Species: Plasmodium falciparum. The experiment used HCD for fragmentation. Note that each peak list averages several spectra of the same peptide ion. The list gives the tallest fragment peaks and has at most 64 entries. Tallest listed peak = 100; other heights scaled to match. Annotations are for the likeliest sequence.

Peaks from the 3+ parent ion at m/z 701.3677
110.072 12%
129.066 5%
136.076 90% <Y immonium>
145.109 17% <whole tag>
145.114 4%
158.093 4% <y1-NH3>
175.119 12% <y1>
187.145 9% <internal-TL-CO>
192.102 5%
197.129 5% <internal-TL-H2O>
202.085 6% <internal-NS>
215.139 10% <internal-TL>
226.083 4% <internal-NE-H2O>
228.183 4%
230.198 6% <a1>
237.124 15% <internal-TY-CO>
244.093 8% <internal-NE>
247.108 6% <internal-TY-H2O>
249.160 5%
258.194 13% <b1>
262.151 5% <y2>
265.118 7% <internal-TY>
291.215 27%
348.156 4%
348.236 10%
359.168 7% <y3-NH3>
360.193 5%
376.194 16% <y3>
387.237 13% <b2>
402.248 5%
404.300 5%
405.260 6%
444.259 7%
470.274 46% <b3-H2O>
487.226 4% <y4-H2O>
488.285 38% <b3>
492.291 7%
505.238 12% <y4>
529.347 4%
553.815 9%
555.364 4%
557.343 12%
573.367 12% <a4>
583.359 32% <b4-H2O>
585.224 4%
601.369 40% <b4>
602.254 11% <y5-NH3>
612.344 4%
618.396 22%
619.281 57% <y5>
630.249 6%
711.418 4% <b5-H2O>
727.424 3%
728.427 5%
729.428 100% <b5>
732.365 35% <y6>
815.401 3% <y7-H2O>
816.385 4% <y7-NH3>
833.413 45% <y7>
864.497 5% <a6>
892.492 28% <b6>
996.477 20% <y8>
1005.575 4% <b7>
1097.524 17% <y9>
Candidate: (+144.10)-IETLQYLTYTINENSR (0.99)
Chemical formula: C90[13C]3H148N23[15N]O31
Calculated monoisotopic mass: 2101.0813 Da
Residues the ladder does not order: none